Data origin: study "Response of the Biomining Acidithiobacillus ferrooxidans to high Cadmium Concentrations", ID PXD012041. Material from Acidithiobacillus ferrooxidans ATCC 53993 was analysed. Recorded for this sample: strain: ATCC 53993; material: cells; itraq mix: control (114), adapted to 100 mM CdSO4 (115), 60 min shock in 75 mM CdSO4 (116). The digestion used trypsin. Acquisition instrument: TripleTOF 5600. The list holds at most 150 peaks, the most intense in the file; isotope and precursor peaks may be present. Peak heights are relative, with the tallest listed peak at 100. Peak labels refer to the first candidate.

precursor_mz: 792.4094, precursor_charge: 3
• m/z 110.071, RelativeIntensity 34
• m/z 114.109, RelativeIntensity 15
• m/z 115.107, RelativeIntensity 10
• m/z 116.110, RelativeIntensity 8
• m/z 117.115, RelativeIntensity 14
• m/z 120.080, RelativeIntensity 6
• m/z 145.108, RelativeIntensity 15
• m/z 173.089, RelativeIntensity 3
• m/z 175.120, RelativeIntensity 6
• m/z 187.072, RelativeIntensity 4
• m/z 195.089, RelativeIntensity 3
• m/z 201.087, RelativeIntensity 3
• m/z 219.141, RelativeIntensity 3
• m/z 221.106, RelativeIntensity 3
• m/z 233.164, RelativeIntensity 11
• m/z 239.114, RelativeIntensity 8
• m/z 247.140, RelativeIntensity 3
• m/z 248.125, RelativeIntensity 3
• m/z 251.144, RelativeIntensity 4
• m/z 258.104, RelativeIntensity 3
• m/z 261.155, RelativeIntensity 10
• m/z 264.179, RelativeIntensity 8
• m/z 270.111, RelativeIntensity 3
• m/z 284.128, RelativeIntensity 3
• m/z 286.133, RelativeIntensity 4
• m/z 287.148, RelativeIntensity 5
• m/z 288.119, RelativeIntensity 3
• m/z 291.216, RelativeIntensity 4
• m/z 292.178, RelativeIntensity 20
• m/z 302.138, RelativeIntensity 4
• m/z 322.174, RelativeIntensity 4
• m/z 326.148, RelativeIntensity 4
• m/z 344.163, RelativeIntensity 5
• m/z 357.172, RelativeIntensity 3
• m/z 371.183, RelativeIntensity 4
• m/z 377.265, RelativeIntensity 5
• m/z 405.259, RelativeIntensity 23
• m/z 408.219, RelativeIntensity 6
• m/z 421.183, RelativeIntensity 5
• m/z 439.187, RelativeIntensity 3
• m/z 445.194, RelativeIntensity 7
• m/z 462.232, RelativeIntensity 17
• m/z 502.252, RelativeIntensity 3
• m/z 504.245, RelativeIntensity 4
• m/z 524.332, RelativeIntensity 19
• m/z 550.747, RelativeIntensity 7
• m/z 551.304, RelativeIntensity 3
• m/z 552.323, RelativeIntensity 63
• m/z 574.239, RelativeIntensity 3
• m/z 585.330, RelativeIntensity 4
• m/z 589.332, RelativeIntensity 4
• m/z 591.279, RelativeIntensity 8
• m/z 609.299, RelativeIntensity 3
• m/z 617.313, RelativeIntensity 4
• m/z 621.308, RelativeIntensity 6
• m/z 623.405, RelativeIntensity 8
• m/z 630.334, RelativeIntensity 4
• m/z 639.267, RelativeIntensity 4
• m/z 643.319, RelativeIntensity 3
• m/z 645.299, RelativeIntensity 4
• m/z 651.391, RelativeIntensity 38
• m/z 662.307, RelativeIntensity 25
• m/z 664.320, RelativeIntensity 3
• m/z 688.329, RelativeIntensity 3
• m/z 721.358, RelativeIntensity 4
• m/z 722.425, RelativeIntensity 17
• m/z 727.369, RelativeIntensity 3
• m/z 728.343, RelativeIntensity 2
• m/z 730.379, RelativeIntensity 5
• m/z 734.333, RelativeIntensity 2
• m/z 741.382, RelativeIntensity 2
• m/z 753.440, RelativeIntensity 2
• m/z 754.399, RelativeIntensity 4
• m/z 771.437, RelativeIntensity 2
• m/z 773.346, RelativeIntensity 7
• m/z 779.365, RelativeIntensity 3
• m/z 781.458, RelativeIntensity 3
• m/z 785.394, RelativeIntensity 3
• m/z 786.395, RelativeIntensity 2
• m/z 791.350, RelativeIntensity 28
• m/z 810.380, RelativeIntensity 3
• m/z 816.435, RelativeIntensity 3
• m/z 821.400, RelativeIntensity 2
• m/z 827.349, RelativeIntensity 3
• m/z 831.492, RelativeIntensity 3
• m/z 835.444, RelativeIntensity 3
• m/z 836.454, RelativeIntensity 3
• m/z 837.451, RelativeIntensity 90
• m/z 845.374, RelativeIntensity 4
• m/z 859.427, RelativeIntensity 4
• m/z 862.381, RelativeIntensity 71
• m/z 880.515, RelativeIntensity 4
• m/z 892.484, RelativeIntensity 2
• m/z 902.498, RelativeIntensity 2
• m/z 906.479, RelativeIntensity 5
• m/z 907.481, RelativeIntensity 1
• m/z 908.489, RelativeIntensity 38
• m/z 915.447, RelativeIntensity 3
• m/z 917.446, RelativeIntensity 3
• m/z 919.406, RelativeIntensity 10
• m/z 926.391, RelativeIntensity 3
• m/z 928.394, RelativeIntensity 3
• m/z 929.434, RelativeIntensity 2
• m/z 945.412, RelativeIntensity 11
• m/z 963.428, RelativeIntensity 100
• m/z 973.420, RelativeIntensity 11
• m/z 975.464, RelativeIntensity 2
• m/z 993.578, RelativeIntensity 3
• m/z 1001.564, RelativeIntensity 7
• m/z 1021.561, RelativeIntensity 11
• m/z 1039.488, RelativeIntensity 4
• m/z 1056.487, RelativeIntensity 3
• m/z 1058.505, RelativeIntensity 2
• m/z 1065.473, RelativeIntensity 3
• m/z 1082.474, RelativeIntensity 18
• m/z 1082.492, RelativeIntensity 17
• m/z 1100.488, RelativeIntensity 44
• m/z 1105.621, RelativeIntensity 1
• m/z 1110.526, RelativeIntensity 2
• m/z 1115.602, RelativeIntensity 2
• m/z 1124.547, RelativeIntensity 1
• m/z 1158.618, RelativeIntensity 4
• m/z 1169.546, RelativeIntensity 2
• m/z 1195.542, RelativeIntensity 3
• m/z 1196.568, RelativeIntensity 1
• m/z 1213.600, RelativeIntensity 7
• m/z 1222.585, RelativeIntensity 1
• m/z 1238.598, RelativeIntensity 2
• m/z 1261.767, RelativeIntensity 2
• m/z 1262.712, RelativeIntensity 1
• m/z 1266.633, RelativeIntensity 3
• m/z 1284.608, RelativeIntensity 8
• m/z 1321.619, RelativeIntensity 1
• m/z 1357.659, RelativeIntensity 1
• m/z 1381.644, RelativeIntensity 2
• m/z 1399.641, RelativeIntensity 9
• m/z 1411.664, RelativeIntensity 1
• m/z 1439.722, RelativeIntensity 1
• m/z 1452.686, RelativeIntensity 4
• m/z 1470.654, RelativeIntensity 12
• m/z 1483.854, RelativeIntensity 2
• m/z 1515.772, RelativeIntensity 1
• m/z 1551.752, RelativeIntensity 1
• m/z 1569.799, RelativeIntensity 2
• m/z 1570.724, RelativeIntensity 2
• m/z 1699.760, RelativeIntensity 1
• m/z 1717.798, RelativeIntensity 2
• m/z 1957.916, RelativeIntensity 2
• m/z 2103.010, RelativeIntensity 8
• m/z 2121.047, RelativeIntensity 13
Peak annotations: 175.120 [y1] | 462.232 [y4] | 591.279 [y5] | 662.307 [y6] | 862.381 [y8] | 292.178 [b1] | 929.434 [b6] | 344.163 [y3-NH3] | 574.239 [y5-NH3] | 773.346 [y7-H2O] | 845.374 [y8-NH3] | 264.179 [a1] | 120.080 [imm(F)] | 145.108 [cleaved tag] | 114.109 [tag reporter] | 115.107 [tag reporter] | 116.110 [tag reporter] | 117.115 [tag reporter]
Candidate: [+144.1021]-FDFVM[+15.9949]EAIQK[+144.1021]AEAETGER (prob. 0.90)
Modifications: an iTRAQ 4-plex tag on the N-terminus, oxidation on M5 and an iTRAQ 4-plex tag on K10; Chemical formula: C98[13C]6H163N25[15N]2O34S; Monoisotopic mass: 2374.1718 Da; Matched intensity: 20%; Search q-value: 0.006; Precursor neutral mass: 2374.206 Da; Order taken from the database: D2-E6, A7-K10, A11-E12, T15-E17